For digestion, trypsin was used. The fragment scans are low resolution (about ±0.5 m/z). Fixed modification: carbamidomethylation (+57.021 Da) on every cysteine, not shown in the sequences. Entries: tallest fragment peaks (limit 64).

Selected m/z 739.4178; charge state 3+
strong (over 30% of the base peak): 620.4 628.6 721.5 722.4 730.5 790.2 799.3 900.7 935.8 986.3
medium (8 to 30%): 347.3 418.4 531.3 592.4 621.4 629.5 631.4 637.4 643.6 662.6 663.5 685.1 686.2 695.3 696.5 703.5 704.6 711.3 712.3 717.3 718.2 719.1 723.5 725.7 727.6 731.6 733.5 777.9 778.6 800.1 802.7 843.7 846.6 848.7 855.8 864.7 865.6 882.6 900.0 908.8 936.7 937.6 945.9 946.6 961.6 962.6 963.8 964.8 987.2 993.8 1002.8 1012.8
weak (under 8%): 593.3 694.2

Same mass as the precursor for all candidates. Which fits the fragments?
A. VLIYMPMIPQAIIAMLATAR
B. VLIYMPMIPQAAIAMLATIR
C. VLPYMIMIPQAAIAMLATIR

The answer is A.

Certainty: firm, 99%
Fragment assignments:
y3 347.3
y4 418.4
y5 531.3
b5 620.4
b5 13C 621.4
y12++ 628.6
y6 662.6
y6 13C 663.5
y13++ 685.1
b12++ 686.2
y7 733.5
y15-H2O++ 790.2
y15++ 799.3
b15++ 843.7
y8 846.6
y16++ 864.7
b17++ 935.8
b8 961.6
b8 13C 962.6
b18++ 986.3
y18++ 1002.8